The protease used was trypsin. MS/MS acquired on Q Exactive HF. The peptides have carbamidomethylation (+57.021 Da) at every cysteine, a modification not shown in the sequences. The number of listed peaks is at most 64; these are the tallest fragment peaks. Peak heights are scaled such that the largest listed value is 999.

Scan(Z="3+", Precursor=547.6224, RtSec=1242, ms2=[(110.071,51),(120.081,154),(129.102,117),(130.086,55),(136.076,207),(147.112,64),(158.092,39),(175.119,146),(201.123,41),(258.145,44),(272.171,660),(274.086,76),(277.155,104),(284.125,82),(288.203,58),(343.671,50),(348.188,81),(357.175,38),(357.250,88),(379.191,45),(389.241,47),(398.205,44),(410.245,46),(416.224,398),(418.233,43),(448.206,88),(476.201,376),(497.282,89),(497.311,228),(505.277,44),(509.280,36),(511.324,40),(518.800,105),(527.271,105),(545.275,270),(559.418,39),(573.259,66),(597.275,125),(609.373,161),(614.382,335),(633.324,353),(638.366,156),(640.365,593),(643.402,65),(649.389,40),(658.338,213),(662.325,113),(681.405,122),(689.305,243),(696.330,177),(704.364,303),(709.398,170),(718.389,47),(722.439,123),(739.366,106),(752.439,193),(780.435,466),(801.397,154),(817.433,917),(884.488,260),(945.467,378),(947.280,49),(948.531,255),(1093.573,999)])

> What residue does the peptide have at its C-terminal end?
That is lysine (K).

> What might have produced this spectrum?
HSNHPLAPFPGEPLK (99%)

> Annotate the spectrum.
110.071: H immonium, 120.081: F immonium, 129.102: y1-H2O, 130.086: y1-NH3, 147.112: y1, 343.671: b6++, 357.250: y3, 379.191: b7++, 448.206: a4, 476.201: b4, 573.259: b5, 640.365: y6, 739.366: b7-H2O, 884.488: y8

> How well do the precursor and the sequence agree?
That is an error of -1.0 ppm, since the calculated m/z is 547.6230.

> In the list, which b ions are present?
b4, b5, b6 and b7.

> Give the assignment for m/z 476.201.
Peak m/z 476.201 -> b4: the first 4 residues (HSNH), charge 1+.

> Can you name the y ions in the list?
y1, y3, y6 and y8.